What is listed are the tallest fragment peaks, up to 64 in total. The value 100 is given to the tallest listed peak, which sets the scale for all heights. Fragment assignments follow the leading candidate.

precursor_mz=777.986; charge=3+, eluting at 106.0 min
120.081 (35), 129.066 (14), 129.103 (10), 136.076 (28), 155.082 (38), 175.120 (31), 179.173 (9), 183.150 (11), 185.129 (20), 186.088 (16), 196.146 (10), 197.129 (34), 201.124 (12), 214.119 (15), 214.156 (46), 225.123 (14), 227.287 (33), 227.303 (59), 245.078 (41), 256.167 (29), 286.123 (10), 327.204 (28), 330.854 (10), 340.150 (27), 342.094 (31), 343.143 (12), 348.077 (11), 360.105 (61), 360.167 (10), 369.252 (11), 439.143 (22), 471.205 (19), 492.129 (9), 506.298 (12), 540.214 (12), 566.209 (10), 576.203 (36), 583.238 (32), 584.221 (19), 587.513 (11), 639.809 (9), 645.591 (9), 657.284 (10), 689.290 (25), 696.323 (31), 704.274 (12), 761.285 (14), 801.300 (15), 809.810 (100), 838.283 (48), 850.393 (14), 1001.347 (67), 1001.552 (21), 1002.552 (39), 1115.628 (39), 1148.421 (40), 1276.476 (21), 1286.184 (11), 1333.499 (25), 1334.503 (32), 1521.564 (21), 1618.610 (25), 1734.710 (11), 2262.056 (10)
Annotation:
y1 +R: 175.120
y3 +C(mmts)D: 439.143
y4 +H: 576.203
y5 +L: 689.290
y6 +C(mmts): 838.283
y7 +Y: 1001.347
y8 +F: 1148.421
y9 +Q: 1276.476
y10 +G: 1333.499
y12 +GM: 1521.564
y12++: 761.285
y13 +P: 1618.610
y13++: 809.810
y13-NH3++: 801.300
b2-NH3: 225.123
b3-NH3: 340.150
b5-H2O: 583.238
b5-NH3: 584.221
b6-H2O: 696.323
b8-H2O: 850.393
a2: 214.156
int PG: 155.082
int GQ: 186.088
int DE: 245.078
int PGM: 286.123
int DED-H2O: 342.094
int PGMG: 343.143
int DED: 360.105
int PGMGQ: 471.205
imm. F: 120.081
imm. Y: 136.076
y10 M+1: 1334.503
Peptide candidates:
1. QLDEDLPGMGQFYC(mmts)LHC(mmts)DR	0.99
Molecular formula: C97H146N26O31S5
Theoretical neutral mass: 2330.9251 Da
Matched intensity: 64%
Backbone bonds with an ion: 11 of 18
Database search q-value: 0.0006
Specificity: one end was not made by the enzyme

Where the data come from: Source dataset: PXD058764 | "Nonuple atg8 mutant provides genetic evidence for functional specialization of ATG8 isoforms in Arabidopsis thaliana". Source species: Arabidopsis thaliana. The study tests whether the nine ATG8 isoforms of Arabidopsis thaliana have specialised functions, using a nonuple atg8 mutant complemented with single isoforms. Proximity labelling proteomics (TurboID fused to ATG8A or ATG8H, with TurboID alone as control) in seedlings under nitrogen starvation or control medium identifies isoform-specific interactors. Sample details: strain: Col-0; material: seedlings, 7-day-old; extract: streptavidin pull-down of biotinylated proteins, on-bead trypsin digest. The protease used was trypsin. The instrument in this experiment was Orbitrap Exploris 480; ions were fragmented by HCD.